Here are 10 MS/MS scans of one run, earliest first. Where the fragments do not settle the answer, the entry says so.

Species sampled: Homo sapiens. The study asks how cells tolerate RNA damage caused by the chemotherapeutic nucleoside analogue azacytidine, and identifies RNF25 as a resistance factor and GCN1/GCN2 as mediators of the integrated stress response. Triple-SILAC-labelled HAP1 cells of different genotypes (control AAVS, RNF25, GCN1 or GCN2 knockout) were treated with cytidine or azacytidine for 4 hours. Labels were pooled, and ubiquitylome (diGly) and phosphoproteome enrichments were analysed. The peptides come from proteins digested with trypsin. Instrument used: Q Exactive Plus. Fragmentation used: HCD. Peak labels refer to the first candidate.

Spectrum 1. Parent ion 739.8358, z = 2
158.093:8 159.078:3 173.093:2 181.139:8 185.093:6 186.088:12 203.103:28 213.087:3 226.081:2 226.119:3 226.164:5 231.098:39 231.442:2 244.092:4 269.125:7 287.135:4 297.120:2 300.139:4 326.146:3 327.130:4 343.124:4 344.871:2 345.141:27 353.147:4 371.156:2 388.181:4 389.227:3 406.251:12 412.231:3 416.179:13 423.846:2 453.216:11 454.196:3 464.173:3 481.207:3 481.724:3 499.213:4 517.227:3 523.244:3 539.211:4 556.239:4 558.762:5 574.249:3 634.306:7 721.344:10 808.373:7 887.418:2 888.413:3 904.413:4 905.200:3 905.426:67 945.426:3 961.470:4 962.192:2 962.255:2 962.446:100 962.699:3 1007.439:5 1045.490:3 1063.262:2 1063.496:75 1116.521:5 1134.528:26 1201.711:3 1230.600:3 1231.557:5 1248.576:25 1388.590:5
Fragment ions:
181.14  y1
406.25  y3
634.31  y4
721.34  y5
808.37  y6
905.43  y7
453.22  y7²⁺
962.45  y8
481.72  y8²⁺
1063.50  y9
1134.53  y10
1248.58  y11
231.10  b2
345.14  b3
416.18  b4
517.23  b5
574.25  b6
389.23  y3-NH3
887.42  y7-H2O
945.43  y8-NH3
1045.49  y9-H2O
523.24  y9-H2O²⁺
1116.52  y10-H2O
558.76  y10-H2O²⁺
1231.56  y11-NH3
213.09  b2-H2O
327.13  b3-H2O
499.21  b5-H2O
556.24  b6-H2O
203.10  a2
388.18  a4
158.09  NA-CO internal
159.08  TG internal
173.09  AT internal
185.09  PS internal
186.09  NA internal
226.08  EN-H2O internal
226.12  PQ internal
244.09  EN internal
269.13  NAT-H2O internal
287.14  NAT internal
Best hit: TENATGPSSC[+125.0477]PQR[+6.0201] (90%)

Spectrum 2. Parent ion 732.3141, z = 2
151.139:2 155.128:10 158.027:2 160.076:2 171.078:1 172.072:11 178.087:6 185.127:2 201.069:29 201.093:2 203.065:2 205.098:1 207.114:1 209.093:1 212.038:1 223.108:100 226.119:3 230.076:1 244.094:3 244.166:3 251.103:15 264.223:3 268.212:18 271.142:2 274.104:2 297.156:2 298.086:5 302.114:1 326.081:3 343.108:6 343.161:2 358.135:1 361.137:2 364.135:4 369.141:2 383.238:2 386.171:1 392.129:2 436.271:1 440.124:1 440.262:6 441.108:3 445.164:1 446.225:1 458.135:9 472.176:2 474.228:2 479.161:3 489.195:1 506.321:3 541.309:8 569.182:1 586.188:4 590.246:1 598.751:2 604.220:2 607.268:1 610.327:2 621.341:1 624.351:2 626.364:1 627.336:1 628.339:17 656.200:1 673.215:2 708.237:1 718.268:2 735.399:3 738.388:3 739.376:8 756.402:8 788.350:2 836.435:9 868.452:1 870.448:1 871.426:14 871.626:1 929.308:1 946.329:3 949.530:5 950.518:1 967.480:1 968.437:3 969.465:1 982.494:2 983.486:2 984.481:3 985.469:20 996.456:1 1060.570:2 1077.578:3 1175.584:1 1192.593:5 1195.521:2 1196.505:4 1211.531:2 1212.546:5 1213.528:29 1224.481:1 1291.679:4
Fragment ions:
155.13  y1
268.21  y2
383.24  y3
440.26  y4
541.31  y5
628.34  y6
756.40  y7
871.43  y8
985.47  y9
1213.53  y10
607.27  y10²⁺
251.10  b2
479.16  b3
708.24  b5
610.33  y6-H2O
738.39  y7-H2O
739.38  y7-NH3
968.44  y9-NH3
1195.52  y10-H2O
1196.51  y10-NH3
598.75  y10-NH3²⁺
223.11  a2
230.08  ND internal
244.09  DQ internal
274.10  TGD internal
343.11  C[+125.0477]N internal
358.14  NDQ internal
361.14  STGD internal
364.14  YC[+125.0477]-CO internal
392.13  YC[+125.0477] internal
458.14  C[+125.0477]ND internal
Best hit: SYC[+125.0477]NDQSTGDIK[+8.0142] (90%)

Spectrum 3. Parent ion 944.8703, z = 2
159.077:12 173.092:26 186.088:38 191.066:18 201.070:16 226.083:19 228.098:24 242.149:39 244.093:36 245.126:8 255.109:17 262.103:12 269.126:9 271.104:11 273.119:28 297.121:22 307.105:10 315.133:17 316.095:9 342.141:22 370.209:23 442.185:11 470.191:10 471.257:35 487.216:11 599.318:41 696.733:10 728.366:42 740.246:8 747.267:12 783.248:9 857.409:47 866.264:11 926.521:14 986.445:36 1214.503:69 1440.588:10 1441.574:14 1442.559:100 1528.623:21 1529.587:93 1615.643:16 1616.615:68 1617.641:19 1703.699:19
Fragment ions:
242.15  y2
370.21  y3
471.26  y4
599.32  y5
728.37  y6
857.41  y7
986.45  y8
1214.50  y9
1442.56  y10
1529.59  y11
1616.62  y12
186.09  b3
273.12  b4
255.11  b4-H2O
342.14  b5-H2O
245.13  a4
159.08  AS internal
244.09  SSS-H2O internal
262.10  SSS internal
316.10  SC[+125.0477] internal
487.22  EQTQ internal
Best hit: GGASSSC[+125.0477]C[+125.0477]EEEQTQGR[+10.0083] (90%)

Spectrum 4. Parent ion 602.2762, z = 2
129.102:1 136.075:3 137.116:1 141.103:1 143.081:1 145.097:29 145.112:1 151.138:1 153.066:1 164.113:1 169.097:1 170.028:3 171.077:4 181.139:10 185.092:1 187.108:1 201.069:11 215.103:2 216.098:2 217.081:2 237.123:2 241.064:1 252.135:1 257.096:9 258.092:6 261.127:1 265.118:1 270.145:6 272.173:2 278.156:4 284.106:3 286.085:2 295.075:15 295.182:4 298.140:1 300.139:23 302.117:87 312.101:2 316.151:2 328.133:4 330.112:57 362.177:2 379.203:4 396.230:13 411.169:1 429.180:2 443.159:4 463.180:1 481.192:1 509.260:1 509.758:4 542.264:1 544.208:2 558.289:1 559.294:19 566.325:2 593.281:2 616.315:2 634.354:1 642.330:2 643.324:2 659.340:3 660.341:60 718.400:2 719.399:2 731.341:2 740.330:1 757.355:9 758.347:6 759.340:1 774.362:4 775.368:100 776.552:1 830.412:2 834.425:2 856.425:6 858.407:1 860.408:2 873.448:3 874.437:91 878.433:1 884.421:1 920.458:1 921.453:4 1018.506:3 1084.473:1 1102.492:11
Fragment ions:
181.14  y1
295.18  y2
396.23  y3
559.29  y4
660.34  y5
775.37  y6
874.44  y7
1102.49  y8
330.11  b2
429.18  b3
544.21  b4
164.11  y1-NH3
278.16  y2-NH3
379.20  y3-NH3
542.26  y4-NH3
642.33  y5-H2O
757.36  y6-H2O
758.35  y6-NH3
856.43  y7-H2O
312.10  b2-H2O
411.17  b3-H2O
302.12  a2
187.11  VD-CO internal
215.10  VD internal
216.10  TN internal
217.08  DT internal
237.12  TY-CO internal
265.12  TY internal
298.14  VDT-H2O internal
300.14  C[+125.0477]V-CO internal
316.15  VDT internal
328.13  C[+125.0477]V internal
443.16  C[+125.0477]VD internal
481.19  DTYT internal
136.08  immonium Y
Best hit: TC[+125.0477]VDTYTNR[+6.0201] (90%)

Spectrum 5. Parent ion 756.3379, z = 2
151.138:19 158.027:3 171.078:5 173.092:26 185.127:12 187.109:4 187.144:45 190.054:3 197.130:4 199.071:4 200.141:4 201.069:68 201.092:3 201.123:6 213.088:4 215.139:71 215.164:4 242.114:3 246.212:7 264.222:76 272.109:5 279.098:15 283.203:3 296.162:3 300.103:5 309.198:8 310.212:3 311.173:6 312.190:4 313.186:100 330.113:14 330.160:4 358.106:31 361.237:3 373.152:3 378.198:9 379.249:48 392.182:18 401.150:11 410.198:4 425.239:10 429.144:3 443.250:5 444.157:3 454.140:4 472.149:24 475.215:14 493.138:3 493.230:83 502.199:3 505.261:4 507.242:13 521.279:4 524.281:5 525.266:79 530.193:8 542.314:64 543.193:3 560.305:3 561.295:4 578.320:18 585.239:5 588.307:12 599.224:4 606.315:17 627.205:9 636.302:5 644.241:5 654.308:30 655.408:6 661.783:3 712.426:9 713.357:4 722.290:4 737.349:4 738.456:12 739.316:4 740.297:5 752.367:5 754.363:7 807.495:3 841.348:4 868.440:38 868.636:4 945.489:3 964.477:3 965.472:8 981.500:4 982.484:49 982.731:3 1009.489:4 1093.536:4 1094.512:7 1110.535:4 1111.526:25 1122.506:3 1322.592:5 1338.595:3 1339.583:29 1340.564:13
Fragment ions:
185.13  y1
313.19  y2
525.27  y4
654.31  y5
868.44  y7
982.48  y8
1111.53  y9
1339.58  y10
173.09  b2
401.15  b3
530.19  b4
644.24  b5
296.16  y2-NH3
636.30  y5-H2O
737.35  y6-H2O
964.48  y8-H2O
661.78  y10-NH3²⁺
627.21  b5-NH3
739.32  b6-H2O
740.30  b6-NH3
841.35  b7-NH3
373.15  a3
502.20  a4
429.14  AC[+125.0477]E internal
454.14  C[+125.0477]EN-H2O internal
472.15  C[+125.0477]EN internal
Best hit: TAC[+125.0477]ENLTEPDQR[+10.0083] (90%)

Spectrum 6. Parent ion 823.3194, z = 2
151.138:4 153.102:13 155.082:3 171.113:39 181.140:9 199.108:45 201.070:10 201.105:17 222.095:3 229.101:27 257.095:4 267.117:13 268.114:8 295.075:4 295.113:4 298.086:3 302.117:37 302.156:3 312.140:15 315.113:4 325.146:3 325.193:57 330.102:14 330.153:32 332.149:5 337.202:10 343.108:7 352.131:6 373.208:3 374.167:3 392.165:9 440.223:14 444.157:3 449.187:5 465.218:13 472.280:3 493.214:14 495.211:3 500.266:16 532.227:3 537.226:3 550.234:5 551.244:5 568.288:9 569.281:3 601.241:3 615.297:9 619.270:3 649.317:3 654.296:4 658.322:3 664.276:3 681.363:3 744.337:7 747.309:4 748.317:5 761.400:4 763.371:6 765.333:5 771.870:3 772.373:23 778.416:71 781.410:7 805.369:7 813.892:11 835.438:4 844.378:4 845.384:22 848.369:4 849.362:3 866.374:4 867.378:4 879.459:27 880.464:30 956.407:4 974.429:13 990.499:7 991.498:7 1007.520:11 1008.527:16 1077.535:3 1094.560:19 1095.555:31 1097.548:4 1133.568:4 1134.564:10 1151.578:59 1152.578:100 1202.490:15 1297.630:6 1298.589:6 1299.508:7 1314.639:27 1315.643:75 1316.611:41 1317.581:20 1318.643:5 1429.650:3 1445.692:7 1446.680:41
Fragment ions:
151.14  y1
337.20  y3
500.27  y4
615.30  y5
744.34  y6
845.38  y7
974.43  y8
1202.49  y9
444.16  b3
956.41  y8-H2O
1299.51  y10-NH3
302.12  a2
Best hit: TC[+125.0477]NC[+125.0477]ETEDYGEK[+4.0251] (90%)

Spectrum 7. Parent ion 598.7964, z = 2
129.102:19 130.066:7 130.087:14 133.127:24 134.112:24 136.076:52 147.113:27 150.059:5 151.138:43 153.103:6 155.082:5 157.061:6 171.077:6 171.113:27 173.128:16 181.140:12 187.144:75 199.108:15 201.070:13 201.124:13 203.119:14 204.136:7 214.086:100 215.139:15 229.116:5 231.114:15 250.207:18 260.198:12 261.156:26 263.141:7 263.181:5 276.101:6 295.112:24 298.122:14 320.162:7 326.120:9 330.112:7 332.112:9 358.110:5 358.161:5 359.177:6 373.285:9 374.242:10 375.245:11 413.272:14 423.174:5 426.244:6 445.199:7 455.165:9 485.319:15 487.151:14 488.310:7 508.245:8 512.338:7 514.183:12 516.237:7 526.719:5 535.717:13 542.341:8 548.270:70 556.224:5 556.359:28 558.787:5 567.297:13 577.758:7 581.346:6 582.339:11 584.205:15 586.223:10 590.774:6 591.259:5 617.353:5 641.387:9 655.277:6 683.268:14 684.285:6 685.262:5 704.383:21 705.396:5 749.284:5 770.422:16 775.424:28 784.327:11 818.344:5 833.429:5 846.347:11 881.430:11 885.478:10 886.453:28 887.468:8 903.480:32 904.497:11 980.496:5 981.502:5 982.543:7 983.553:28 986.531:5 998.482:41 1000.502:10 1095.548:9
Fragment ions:
151.14  y1
250.21  y2
413.27  y3
512.34  y4
641.39  y5
770.42  y6
998.48  y7
1095.55  y8
548.27  y8²⁺
199.11  b2
685.26  b5
784.33  b6
133.13  y1-H2O
134.11  y1-NH3
171.11  a2
358.16  EEV internal
487.15  C[+125.0477]EE internal
584.21  PC[+125.0477]EE internal
586.22  C[+125.0477]EEV internal
683.27  PC[+125.0477]EEV internal
136.08  immonium Y
Best hit: TPC[+125.0477]EEVYVK[+4.0251] (90%)

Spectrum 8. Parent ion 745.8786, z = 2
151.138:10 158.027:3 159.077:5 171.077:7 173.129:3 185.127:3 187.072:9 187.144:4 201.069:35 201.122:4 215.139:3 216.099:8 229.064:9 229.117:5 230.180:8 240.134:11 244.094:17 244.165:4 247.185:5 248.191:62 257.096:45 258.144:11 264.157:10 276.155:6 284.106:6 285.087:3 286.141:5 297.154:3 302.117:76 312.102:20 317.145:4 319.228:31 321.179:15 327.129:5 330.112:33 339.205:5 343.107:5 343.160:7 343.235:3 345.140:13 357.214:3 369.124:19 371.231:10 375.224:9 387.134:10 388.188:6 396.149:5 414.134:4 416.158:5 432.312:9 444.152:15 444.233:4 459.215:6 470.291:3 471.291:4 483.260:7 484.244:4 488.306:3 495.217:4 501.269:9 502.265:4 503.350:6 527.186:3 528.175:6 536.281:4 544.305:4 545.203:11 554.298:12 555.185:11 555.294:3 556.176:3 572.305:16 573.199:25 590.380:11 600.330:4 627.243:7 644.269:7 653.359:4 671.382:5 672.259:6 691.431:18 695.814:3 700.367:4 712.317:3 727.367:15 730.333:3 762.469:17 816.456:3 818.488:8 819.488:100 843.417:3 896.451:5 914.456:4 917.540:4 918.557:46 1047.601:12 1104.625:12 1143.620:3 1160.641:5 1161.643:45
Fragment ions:
151.14  y1
248.19  y2
319.23  y3
432.31  y4
503.35  y5
590.38  y6
691.43  y7
762.47  y8
819.49  y9
918.56  y10
1047.60  y11
1104.63  y12
1161.64  y13
330.11  b2
387.13  b3
444.15  b4
573.20  b5
230.18  y2-H2O
544.31  y12-NH3²⁺
312.10  b2-H2O
369.12  b3-H2O
555.19  b5-H2O
201.07  a1
302.12  a2
416.16  a4
545.20  a5
159.08  TG internal
185.13  AL internal
187.07  GE internal
201.12  EV-CO internal
216.10  TGG internal
229.12  EV internal
244.09  GGE internal
286.14  GEV internal
317.15  GATS internal
343.16  GGEV internal
345.14  TGGE internal
Best hit: C[+125.0477]TGGEVGATSALAPK[+4.0251] (90%)

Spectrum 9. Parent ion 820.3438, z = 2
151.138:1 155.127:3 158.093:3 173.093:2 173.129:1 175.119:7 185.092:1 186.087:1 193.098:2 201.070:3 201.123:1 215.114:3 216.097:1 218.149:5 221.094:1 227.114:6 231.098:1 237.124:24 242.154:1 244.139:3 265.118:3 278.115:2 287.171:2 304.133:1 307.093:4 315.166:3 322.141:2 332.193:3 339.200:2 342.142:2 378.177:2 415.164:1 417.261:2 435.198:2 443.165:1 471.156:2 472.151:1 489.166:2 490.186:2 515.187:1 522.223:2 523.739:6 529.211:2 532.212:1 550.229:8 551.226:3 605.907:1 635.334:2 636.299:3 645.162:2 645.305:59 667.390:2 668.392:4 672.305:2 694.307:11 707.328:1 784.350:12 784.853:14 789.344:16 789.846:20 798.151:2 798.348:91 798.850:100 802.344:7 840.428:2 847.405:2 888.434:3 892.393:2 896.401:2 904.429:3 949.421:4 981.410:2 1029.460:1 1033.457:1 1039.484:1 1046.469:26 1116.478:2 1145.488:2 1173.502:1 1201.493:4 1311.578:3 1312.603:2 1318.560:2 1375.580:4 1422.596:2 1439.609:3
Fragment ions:
155.13  y1
417.26  y3
635.33  y5
847.41  y7
904.43  y8
1318.56  y11
1375.58  y12
265.12  b2
322.14  b3
1311.58  y12-CH4SO
304.13  b3-H2O
237.12  a2
Best hit: TYGGC[+125.0477]EGPDAM[+15.9949]YVK[+8.0142] (70%)

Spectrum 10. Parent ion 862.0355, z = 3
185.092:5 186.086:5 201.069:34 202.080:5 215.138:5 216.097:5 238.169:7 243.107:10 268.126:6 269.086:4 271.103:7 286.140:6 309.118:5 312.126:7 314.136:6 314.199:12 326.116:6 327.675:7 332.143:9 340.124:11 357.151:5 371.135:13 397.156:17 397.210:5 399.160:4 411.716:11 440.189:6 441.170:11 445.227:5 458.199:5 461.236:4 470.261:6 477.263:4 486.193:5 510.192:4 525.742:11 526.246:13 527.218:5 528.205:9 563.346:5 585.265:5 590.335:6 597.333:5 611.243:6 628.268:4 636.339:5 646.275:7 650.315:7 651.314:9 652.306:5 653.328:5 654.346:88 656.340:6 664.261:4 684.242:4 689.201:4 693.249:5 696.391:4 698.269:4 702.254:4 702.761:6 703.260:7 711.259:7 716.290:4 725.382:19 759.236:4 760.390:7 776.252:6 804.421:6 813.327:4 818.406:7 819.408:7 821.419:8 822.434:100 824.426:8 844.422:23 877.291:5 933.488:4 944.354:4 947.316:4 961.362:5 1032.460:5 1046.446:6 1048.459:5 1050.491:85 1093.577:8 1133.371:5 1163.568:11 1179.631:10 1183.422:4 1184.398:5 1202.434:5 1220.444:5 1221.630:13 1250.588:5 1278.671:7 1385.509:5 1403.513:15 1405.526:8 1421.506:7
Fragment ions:
238.17  y2
470.26  y4
654.35  y6
327.68  y6²⁺
725.38  y7
822.43  y8
411.72  y8²⁺
1050.49  y9
525.74  y9²⁺
1163.57  y10
1250.59  y11
186.09  b3
243.11  b4
357.15  b5
458.20  b6
646.28  b8
961.36  b10
1220.44  b13
1421.51  b15
636.34  y6-H2O
804.42  y8-H2O
1032.46  y9-H2O
340.12  b5-NH3
440.19  b6-H2O
441.17  b6-NH3
527.22  b7-H2O
528.21  b7-NH3
628.27  b8-H2O
716.29  b9-NH3
944.35  b10-NH3
1202.43  b13-H2O
1403.51  b15-H2O
185.09  PS internal
202.08  SN internal
216.10  NT internal
268.13  PST-H2O internal
286.14  PST internal
326.12  C[+125.0477]P internal
585.27  PAPSTM internal
526.25  y9²⁺ iso1
Best hit: GGAGNTSTSC[+125.0477]GDSNSIC[+125.0477]PAPSTMSK[+4.0251] (90%)